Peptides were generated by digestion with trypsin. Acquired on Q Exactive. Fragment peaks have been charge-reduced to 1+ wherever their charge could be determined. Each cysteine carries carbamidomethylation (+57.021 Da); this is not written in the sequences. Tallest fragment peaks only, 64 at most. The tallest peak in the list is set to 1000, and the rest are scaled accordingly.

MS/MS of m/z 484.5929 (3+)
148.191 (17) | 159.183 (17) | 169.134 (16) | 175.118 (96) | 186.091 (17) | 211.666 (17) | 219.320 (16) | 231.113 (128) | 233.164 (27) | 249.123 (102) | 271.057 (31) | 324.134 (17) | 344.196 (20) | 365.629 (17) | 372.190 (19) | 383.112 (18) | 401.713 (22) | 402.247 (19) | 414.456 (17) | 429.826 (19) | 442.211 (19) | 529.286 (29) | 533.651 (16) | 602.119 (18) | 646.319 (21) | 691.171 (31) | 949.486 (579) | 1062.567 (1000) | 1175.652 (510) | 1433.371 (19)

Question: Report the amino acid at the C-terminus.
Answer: Arginine, symbol R.

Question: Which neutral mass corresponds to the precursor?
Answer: It is 1450.757 Da, since (m/z − 1.00728) × 3 gives that value.

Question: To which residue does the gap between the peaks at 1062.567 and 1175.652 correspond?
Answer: The separation is 113.085, consistent with leucine or isoleucine (L/I) at residue mass 113.084.

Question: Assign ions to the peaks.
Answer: 175.118 is y1, 402.247 is y3, 646.319 is y5, 401.713 is y6(2+), 949.486 is y7, 1062.567 is y8, 1175.652 is y9, 372.190 is b3-H2O, 249.123 is a2

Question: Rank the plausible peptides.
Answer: EFILFREDNIR
Match confidence: 99%
Could also be: none

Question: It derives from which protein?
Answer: Pumilio domain-containing protein 12 (puf-12, Q09622), residues 391 to 401.

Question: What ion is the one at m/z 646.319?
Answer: m/z 646.319: y5, the last 5 residues (EDNIR), charge 1+.

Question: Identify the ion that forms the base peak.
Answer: m/z 1062.567 is labelled y8, which refers to the last 8 residues (LFREDNIR), charge 1+.